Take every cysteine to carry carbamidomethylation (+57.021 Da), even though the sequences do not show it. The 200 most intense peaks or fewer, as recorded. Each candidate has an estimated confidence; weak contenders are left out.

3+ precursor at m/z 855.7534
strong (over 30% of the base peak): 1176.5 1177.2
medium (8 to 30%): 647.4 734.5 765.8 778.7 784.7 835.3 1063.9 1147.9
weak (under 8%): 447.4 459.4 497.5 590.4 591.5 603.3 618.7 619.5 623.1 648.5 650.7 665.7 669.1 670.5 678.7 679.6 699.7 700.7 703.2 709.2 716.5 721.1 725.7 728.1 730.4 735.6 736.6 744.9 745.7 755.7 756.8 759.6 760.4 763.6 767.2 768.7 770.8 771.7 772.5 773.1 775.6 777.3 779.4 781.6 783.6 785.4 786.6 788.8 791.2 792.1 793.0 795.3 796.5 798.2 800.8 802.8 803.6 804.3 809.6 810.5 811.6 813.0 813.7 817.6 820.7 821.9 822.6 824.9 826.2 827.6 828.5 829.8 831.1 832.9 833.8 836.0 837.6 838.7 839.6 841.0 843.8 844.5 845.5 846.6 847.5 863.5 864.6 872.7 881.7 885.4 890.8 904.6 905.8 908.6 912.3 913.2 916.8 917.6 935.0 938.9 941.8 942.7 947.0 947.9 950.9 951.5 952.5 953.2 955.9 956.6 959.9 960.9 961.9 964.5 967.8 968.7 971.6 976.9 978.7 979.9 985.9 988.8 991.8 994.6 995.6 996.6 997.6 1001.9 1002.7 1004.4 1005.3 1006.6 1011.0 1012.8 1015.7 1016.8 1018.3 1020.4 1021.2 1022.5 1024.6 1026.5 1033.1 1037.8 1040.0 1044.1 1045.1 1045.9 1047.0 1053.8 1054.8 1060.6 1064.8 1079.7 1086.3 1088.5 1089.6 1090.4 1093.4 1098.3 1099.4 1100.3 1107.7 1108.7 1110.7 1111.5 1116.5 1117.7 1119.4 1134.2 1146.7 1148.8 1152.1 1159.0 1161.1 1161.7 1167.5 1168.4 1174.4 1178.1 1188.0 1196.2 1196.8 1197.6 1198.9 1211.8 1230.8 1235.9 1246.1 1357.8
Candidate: TIGPASESIEMLTKLMESGMNVAR (prob. 0.99)
Chemical formula: C107H185N29O37S3
Calculated monoisotopic mass: 2564.2648 Da
Precursor error: -10.3 ppm
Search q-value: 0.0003
Precursor neutral mass: 2564.238 Da
Peptide ends: one end was not made by the enzyme
Order not fixed by the main ion series: T1-I2, I9-E10, T13-K14, M20-R24
Peak labels: 590.4 -> y_5 | 591.5 -> y_5+i | 647.4 -> y_6 | 648.5 -> y_6+i | 669.1 -> y_12^2 | 725.7 -> y_13^2 | 734.5 -> y_7 | 735.6 -> y_7+i | 765.8 -> y_21^3 | 784.7 -> y_22^3 | 791.2 -> y_14^2 | 863.5 -> y_8 | 864.6 -> y_8+i | 912.3 -> y_16^2 | 955.9 -> y_17^2 | 994.6 -> y_9 | 995.6 -> y_9+i | 1020.4 -> y_18^2 | 1063.9 -> y_19^2 | 1099.4 -> y_20^2 | 1107.7 -> y_10 | 1108.7 -> y_10+i | 1147.9 -> y_21^2 | 1176.5 -> y_22^2

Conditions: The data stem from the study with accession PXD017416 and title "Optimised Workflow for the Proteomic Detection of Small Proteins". Species sampled: Bacillus subtilis subsp. subtilis str. 168. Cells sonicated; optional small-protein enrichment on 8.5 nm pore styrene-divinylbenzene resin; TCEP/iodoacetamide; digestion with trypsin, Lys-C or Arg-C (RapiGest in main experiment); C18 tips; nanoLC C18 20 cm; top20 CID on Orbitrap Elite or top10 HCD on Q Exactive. Experimental condition: strain: 168 trp+; material: cells (intracellular proteins); extract: Arg-C digest; method: LTQ Orbitrap Elite, CID. Protease used: trypsin. Fragment ions were generated by CID. Fragment masses are of low resolution, good to about 0.5 m/z.